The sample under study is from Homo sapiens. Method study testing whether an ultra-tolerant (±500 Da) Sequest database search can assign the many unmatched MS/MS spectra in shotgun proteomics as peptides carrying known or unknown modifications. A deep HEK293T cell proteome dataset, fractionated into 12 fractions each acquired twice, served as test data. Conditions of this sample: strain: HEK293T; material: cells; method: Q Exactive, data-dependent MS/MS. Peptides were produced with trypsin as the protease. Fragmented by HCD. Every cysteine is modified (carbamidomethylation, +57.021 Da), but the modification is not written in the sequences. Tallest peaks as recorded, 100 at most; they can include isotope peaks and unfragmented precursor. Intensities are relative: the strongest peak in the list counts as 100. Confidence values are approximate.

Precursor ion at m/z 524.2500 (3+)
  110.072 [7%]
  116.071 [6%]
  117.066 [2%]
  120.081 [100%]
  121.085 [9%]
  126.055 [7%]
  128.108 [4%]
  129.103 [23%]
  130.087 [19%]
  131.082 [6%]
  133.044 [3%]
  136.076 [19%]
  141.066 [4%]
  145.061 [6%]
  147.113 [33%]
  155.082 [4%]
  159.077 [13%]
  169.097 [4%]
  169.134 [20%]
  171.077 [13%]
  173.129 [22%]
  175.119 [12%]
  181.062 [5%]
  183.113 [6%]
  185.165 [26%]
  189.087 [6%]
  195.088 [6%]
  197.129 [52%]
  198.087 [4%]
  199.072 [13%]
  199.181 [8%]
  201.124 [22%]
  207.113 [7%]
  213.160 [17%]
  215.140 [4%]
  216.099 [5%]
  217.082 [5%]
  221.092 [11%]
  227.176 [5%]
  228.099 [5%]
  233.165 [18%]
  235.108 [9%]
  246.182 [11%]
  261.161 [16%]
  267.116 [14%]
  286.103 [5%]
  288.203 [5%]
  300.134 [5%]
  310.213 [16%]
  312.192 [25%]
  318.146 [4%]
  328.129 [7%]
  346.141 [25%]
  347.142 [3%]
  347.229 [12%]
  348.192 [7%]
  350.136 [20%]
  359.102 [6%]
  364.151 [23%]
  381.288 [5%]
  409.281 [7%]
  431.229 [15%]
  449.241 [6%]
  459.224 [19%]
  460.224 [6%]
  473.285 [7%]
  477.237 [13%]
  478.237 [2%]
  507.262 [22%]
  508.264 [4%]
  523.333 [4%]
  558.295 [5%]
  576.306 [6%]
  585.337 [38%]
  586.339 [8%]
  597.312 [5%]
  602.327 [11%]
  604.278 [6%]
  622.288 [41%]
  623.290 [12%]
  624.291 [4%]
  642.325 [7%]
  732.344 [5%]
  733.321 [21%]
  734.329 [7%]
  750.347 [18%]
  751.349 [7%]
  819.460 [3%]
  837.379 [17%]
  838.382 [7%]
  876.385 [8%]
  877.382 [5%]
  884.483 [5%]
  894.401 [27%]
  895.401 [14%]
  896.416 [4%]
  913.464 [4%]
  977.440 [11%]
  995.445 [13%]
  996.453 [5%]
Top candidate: ESFLVTGSQDCTVK - high
Modifications: only the fixed ones
Monoisotopic mass: 1569.7345 Da
Bond coverage: 12 of 13
From protein: Transducin beta-like protein 3 (TBL3, Q12788)
Precursor neutral mass: 1569.728 Da
Residues whose order the peaks leave open: E1-S2
Peak identities:
117.066,int(GS-CO)
120.081,imm. F
121.085,imm. F 13C
129.103,y1-H2O
130.087,y1-NH3
131.082,int(TG-CO)
133.044,imm. C(cam)
141.066,int(TG-H2O)
145.061,int(GS)
147.113,y1
159.077,int(TG)
173.129,int(VT-CO)
183.113,int(VT-H2O)
185.165,int(LV-CO)
189.087,a2
198.087,int(SQ-H2O)
199.072,b2-H2O
201.124,int(VT)
207.113,int(SF-CO)
213.160,int(LV)
216.099,int(SQ)
217.082,b2
233.165,int(FL-CO)
235.108,int(SF)
246.182,y2
261.161,int(FL)
346.141,b3-H2O
347.142,b3-H2O 13C
347.229,y3
348.192,int(SFL)
364.151,b3
449.241,a4
459.224,b4-H2O
460.224,b4-H2O 13C
477.237,b4
478.237,b4 13C
507.262,y4
508.264,y4 13C
558.295,b5-H2O
576.306,b5
604.278,y5-H2O
622.288,y5
623.290,y5 13C
624.291,y5 13C2
732.344,y6-H2O
733.321,y6-NH3
734.329,y6-NH3 13C
750.347,y6
751.349,y6 13C
837.379,y7
838.382,y7 13C
876.385,y8-H2O
877.382,y8-H2O 13C
894.401,y8
895.401,y8 13C
977.440,y9-H2O
995.445,y9
996.453,y9 13C